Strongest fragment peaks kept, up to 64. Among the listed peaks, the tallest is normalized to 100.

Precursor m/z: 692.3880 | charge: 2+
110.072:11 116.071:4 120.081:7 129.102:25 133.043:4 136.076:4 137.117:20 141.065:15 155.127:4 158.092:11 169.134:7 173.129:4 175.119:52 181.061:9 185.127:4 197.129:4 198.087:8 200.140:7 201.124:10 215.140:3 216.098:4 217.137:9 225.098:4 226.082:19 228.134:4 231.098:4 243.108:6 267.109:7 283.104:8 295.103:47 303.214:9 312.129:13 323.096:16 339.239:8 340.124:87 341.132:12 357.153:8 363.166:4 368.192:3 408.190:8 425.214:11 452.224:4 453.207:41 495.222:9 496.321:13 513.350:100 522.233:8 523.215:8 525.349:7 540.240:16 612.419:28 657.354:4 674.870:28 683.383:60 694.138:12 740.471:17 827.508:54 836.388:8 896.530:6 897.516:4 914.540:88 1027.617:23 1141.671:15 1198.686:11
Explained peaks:
mz,ion
175.119,y1
303.214,y2
513.350,y4
612.419,y5
740.471,y6
827.508,y7
914.540,y8
1027.617,y9
1141.671,y10
1198.686,y11
243.108,b2
357.153,b3
496.321,y4-NH3
896.530,y8-H2O
897.516,y8-NH3
225.098,b2-H2O
226.082,b2-NH3
340.124,b3-NH3
452.224,b4-H2O
453.207,b4-NH3
540.240,b5-NH3
158.092,a1
683.383,precursor-H2O 2+
169.134,internal-VP-CO
173.129,internal-LS-CO
197.129,internal-VP
198.087,internal-SQ-H2O
200.140,internal-NL-CO
201.124,internal-LS
216.098,internal-SQ
228.134,internal-NL
339.239,internal-PLK
Best candidate: (+57.02)-QGNLSSQVPLKR, low, 50%; or other, low, 50%

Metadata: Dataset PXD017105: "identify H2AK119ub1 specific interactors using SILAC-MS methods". Sample species: Homo sapiens. Sample conditions: strain: HEK293T; material: nuclear extract pull-down; extract: mononucleosome pull-down, in-gel digest; bait: H2AK119ub1 mononucleosome and unmodified H2A mononucleosome mixed. Protease: trypsin. Setup: Q Exactive, HCD.